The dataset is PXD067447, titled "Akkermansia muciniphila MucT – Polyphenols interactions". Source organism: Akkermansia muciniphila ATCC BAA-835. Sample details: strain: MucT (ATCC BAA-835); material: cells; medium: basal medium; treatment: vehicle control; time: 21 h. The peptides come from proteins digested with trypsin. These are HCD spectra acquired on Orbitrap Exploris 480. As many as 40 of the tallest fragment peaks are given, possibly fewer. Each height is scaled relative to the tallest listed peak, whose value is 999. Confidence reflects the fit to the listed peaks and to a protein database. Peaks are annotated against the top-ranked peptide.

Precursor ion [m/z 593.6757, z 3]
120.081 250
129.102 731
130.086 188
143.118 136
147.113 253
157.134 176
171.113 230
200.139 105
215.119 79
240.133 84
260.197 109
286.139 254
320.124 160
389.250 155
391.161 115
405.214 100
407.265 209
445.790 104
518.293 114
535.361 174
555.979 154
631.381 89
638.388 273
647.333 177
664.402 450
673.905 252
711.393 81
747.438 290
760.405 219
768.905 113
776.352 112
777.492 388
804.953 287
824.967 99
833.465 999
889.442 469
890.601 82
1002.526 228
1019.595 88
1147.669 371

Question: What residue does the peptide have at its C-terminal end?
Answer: Lysine, i.e. K.

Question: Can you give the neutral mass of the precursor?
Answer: Mass (neutral) 1778.005 Da, computed as (m/z − 1.00728) × 3.

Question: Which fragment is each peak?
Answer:
- 120.081: F immonium
- 129.102: y1-H2O
- 130.086: y1-NH3
- 143.118: a2
- 147.113: y1
- 171.113: b2
- 200.139: int AK
- 260.197: y2
- 286.139: b3
- 320.124: int GDF
- 389.250: y6^2+
- 391.161: int GDFA
- 405.214: int EKF
- 407.265: y3
- 445.790: y7^2+
- 535.361: y4
- 555.979: y15^3+
- 638.388: y11^2+
- 664.402: y5
- 673.905: y12^2+
- 747.438: y13^2+
- 760.405: b8
- 777.492: y6
- 804.953: y14^2+
- 833.465: y15^2+
- 889.442: b9
- 1002.526: b10
- 1147.669: y10

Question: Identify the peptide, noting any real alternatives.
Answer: LGDFAKGAELLEKFLK
Match confidence: 99%
Alternative assignments: none